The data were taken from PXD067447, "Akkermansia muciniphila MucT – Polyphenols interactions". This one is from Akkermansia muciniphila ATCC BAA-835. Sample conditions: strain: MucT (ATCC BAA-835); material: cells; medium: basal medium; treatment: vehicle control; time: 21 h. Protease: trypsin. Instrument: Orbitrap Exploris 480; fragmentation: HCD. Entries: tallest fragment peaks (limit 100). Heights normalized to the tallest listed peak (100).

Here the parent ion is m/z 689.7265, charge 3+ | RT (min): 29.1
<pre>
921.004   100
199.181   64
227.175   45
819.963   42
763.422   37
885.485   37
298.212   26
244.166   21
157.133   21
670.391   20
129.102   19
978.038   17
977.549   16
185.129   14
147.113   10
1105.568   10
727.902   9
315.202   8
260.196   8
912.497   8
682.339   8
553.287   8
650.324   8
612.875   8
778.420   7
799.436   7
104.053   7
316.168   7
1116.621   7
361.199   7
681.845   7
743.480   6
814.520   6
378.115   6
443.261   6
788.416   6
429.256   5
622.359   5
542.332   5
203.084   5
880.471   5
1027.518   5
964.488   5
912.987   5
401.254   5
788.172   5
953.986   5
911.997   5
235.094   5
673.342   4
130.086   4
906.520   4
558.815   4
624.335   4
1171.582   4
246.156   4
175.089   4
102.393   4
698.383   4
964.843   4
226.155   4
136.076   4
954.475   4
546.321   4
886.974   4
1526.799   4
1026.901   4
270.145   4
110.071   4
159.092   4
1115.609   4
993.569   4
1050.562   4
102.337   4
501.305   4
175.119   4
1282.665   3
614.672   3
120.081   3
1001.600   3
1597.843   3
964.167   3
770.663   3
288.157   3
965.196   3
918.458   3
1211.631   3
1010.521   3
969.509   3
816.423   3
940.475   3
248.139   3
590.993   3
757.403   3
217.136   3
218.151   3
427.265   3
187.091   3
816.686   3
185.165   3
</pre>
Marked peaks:
104.053 Imm-M
129.102 y1-H2O
130.086 y1-NH3
147.113 y1
157.133 internal-LA-CO
175.089 internal-AM-CO
185.129 internal-LA
199.181 a2
203.084 internal-AM
226.155 y2-H2O
227.175 b2
244.166 y2
298.212 b3
315.202 y3
316.168 internal-LAM
427.265 internal-KVQA
429.256 b4
443.261 y4
542.332 b5
612.875 y11++
670.391 y12++
727.902 y13++
763.422 b14++
819.963 y15++
885.485 y16++
911.997 y17-H2O++
912.497 b17++
921.004 y17++
977.549 y18++
Assignment: LLAMLADDRLGVEKVQAPK
Match confidence: confident
Modified residues: none
Precursor mass error: +0.9 ppm
Intensity explained: 63%
Cleavages seen: 13 of 18
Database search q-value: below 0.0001
Source protein: Arginine--tRNA ligase (argS, B2UPU8)
Residues: 98-116
Precursor neutral mass: 2066.158 Da
Order not shown by the fragments: R9-K14